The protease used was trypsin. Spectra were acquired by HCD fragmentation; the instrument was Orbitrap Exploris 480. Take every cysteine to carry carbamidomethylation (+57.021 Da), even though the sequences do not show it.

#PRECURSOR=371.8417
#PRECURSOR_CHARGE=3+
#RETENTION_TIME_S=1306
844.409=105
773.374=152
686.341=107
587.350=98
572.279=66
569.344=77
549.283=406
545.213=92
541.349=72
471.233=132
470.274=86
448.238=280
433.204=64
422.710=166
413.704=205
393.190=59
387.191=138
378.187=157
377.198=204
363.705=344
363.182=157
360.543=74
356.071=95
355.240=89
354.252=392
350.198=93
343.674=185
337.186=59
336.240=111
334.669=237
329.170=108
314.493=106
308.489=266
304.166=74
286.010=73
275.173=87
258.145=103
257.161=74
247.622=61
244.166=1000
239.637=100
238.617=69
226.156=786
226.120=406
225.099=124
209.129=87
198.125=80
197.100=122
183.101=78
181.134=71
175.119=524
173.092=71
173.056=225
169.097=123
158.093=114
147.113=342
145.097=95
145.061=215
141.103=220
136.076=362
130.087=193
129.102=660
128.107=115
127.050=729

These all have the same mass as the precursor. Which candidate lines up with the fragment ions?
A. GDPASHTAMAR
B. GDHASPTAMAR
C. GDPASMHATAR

The answer is GDPASHTAMAR, option A.

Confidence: 99%
Ion assignments: y1 175.119, y5 549.283, y4 448.238, y6-H2O++ 334.669, b2 173.056, a2 145.061, y8-H2O++ 413.704, y3 377.198, y6++ 343.674, y8++ 422.710, y7-H2O++ 378.187, y7 773.374, y7++ 387.191, y9++ 471.233, y1-NH3 158.093, y6 686.341, y9+++ 314.493, y8 844.409, int. PASH 393.190